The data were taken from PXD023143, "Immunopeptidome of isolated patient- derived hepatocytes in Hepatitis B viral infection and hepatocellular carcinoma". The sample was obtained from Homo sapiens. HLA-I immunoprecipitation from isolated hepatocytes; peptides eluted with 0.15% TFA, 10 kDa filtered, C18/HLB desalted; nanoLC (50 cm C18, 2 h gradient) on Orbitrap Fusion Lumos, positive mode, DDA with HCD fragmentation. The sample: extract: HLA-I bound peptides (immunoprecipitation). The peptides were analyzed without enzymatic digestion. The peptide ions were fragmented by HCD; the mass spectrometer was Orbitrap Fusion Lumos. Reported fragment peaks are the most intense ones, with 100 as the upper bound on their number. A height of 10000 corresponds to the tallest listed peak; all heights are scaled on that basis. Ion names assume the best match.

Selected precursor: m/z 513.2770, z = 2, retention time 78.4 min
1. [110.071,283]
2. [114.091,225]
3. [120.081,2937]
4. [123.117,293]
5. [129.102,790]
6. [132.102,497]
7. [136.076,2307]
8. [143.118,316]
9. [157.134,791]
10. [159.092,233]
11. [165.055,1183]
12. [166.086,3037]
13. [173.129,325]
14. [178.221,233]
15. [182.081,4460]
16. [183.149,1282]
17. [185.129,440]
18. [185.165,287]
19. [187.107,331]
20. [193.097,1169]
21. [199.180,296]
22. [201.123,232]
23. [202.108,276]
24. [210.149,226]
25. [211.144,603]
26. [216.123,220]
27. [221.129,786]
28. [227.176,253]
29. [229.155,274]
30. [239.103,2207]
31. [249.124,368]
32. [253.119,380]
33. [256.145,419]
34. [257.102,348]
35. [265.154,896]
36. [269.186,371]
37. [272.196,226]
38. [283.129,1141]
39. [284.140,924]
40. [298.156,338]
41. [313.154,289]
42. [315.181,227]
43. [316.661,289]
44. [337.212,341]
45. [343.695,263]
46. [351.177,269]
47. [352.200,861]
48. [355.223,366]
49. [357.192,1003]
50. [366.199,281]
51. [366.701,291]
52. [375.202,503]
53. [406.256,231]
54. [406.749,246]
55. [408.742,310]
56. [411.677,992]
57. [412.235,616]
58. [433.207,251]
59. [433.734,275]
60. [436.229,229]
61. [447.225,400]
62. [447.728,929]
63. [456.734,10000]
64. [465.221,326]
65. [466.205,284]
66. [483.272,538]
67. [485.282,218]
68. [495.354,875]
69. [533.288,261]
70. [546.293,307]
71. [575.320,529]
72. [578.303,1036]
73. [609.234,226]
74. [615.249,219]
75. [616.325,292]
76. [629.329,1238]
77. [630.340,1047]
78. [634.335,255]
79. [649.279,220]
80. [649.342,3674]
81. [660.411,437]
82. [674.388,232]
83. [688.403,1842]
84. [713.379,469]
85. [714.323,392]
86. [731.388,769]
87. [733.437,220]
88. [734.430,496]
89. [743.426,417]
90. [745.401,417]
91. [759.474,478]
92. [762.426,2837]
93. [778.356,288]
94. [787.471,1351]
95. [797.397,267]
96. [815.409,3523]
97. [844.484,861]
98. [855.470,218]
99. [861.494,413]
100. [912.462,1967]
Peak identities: {"182.081": "y1", "283.129": "y2", "629.329": "y5", "815.409": "y6", "912.462": "y7", "456.734": "y7(2+)", "211.144": "b2", "743.426": "b6", "797.397": "y6-H2O", "447.728": "y7-H2O(2+)", "183.149": "a2", "412.235": "PWK internal", "483.272": "PWKA internal", "533.288": "WKAF internal", "630.340": "PWKAF internal", "731.388": "PWKAFT internal", "120.081": "immonium F", "136.076": "immonium Y", "159.092": "immonium W"}
Assignment: LPWKAFTY (0.99)
Mods: none; Monoisotopic mass: 1024.5382 Da; Precursor mass error: +1.2 ppm; Matched intensity: 43%; Species: Homo sapiens; Stretches of unproven order: K4-F6